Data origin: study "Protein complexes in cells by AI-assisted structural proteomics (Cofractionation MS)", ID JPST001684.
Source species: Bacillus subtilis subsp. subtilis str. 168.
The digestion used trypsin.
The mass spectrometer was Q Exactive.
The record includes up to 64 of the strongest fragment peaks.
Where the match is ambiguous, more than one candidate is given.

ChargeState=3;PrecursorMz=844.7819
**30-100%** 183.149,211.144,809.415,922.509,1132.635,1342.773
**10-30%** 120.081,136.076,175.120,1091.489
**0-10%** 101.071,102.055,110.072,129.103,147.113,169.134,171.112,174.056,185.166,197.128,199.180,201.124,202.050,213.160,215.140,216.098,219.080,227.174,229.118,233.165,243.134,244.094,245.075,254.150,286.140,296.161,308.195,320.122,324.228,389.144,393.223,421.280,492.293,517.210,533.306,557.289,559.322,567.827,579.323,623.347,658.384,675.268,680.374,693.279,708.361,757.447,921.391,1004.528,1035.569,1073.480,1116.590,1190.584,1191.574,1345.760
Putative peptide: W[+31.9898]TSQSALDLGVPLPIITESVFAR
Chance of being right: 90%
Modified residues: dioxidation on W1
Chemical formula: C115H182N28O36
Monoisotopic mass: 2531.3272 Da
Backbone bonds with an ion: 14 of 22
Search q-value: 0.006
Source protein: 6-phosphogluconate dehydrogenase, NADP(+)-dependent, decarboxylating (gndA, P80859)
Position in protein: 265-287
Order not fixed by the main ion series: W1-T2, S3-A6, L7-D8, L9-G10, P12-L13, F21-A22
Fragment ions: 101.071 [Imm-Q], 102.055 [Imm-E], 120.081 [Imm-F], 169.134 [internal VP-CO], 171.112 [internal LG], 175.120 [y1+], 183.149 [internal PL-CO], 197.128 [internal VP], 199.180 [internal II-CO], 201.124 [internal LD-CO], 211.144 [internal PL], 215.140 [internal IT], 216.098 [internal SQ], 227.174 [internal II], 229.118 [internal LD], 254.150 [internal GVP], 286.140 [internal DLG], 308.195 [internal PLP], 320.122 [b2+], 324.228 [internal LPI], 389.144 [b3-H2O+], 393.223 [y3+], 421.280 [internal PLPI], 492.293 [y4+], 517.210 [b4-H2O+], 579.323 [y5+], 675.268 [b6-H2O+], 693.279 [b6+], 708.361 [y6+], 809.415 [y7+], 921.391 [b8+], 922.509 [y8+], 1035.569 [y9+], 1073.480 [b10-H2O+], 1091.489 [b10+], 1132.635 [y10+], 1190.584 [b11+], 1342.773 [y12+]